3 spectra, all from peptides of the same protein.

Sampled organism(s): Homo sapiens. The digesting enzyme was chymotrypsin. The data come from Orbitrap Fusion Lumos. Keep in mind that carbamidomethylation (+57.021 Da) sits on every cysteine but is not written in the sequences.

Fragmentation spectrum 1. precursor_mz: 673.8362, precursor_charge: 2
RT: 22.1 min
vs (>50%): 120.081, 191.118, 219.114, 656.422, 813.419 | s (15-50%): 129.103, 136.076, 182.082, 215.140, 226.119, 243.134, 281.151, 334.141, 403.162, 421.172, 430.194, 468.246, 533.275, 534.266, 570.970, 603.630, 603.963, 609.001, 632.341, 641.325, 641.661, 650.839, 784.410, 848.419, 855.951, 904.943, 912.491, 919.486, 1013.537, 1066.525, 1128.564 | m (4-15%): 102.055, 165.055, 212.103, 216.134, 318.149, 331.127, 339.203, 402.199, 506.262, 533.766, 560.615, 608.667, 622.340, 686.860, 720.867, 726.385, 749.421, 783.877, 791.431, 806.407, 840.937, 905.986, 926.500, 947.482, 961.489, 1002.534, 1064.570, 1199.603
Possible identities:
1. FADSISKGLM(ox)VY	confident, 99%
Interpreted peaks:
120.08  immonium F
191.12  a2
219.11  b2
813.42  y7
182.08  y1
1128.56  y10
1066.53  b10
334.14  b3
281.15  y2
919.49  b9
136.08  immonium Y
403.16  b4-H2O
421.17  b4
1013.54  y9
726.39  y6
926.50  y8
749.42  y7-CH4SO
318.15  internal-GLM(ox)
1002.53  b10-CH4SO
1199.60  y11
1064.57  y10-CH4SO
533.77  b10++
806.41  b8
216.13  internal-SK

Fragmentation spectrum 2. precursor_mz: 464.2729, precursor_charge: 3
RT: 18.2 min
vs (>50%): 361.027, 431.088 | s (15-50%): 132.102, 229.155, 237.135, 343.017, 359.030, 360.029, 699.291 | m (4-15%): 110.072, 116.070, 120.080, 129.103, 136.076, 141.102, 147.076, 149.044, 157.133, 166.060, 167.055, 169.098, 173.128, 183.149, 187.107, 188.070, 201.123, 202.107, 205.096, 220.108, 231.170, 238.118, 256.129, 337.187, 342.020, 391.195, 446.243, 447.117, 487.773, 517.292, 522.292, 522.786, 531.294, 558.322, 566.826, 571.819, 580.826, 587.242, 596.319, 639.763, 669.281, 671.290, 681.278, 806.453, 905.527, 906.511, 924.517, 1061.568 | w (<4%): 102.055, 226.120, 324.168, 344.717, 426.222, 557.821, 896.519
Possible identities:
1. VHSSGKPIPASVVL	confident, 99%
Interpreted peaks:
132.10  y1
237.14  b2
531.29  b11++
522.29  b11-H2O++
110.07  immonium H
806.45  b8
231.17  y2
580.83  b12++
256.13  internal-PAS
571.82  b12-H2O++
522.79  b11-NH3++
1061.57  b11
238.12  internal-PAS-H2O
487.77  b10++
596.32  b6
324.17  b3

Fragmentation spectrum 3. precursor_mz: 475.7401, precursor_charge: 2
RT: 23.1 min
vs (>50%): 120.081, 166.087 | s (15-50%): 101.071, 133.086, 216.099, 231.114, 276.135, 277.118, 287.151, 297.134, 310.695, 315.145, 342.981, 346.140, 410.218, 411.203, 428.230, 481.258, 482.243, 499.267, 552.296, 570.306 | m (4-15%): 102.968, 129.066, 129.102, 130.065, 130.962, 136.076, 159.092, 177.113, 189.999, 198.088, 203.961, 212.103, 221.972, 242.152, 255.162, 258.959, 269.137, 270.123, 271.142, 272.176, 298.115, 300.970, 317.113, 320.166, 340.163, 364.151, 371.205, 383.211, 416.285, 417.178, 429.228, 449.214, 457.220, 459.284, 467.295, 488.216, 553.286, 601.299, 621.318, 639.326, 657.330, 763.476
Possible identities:
1. QWIAASQF	confident, 99%
Interpreted peaks:
166.09  y1
120.08  immonium F
277.12  y2-NH3
101.07  a1
411.20  b3-NH3
482.24  b4-NH3
315.15  b2
481.26  b4-H2O
499.27  b4
428.23  b3
297.13  b2-H2O
570.31  b5
216.10  internal-SQ
287.15  a2
552.30  b5-H2O
276.14  y2-H2O
410.22  b3-H2O
364.15  y3-NH3
639.33  b6-H2O
198.09  internal-SQ-H2O
159.09  immonium W
657.33  b6
371.21  internal-WIA

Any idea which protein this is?
A-kinase anchor protein 4 (AKAP4, Q5JQC9).

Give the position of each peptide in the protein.
FADSISKGLMVY (325-336), VHSSGKPIPASVVL (354-367), QWIAASQF (779-786).

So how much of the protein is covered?
They account for 34 of the protein's 854 residues (4%).